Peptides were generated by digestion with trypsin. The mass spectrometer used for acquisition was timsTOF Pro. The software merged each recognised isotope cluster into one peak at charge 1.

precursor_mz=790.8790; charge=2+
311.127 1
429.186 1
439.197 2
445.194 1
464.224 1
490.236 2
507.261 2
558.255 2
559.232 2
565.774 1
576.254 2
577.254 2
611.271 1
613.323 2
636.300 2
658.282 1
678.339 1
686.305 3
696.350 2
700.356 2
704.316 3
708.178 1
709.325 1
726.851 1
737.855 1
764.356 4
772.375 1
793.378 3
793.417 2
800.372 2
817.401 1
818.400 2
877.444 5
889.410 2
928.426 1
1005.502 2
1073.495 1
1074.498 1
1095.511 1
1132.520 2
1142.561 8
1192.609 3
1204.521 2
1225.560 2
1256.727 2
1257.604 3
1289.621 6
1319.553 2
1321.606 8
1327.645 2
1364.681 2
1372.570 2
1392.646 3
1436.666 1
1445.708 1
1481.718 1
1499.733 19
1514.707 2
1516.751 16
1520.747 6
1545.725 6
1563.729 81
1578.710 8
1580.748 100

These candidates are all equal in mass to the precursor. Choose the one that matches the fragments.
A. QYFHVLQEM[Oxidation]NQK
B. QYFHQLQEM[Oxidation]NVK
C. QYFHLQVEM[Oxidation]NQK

It's B: QYFHQLQEM[Oxidation]NVK.

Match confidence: 0.99
Identified fragments: [(507.261, "y4"), (636.300, "y5"), (764.356, "y6"), (877.444, "y7"), (1005.502, "y8"), (1142.561, "y9"), (1289.621, "y10"), (726.851, "y11++"), (439.197, "b3"), (576.254, "b4"), (704.316, "b5"), (817.401, "b6"), (1074.498, "b8"), (611.271, "b9++"), (490.236, "y4-NH3"), (559.232, "b4-NH3"), (686.305, "b5-H2O"), (800.372, "b6-NH3"), (928.426, "b7-NH3"), (464.224, "b7-H2O++"), (1204.521, "b9-NH3"), (1580.748, "parent")]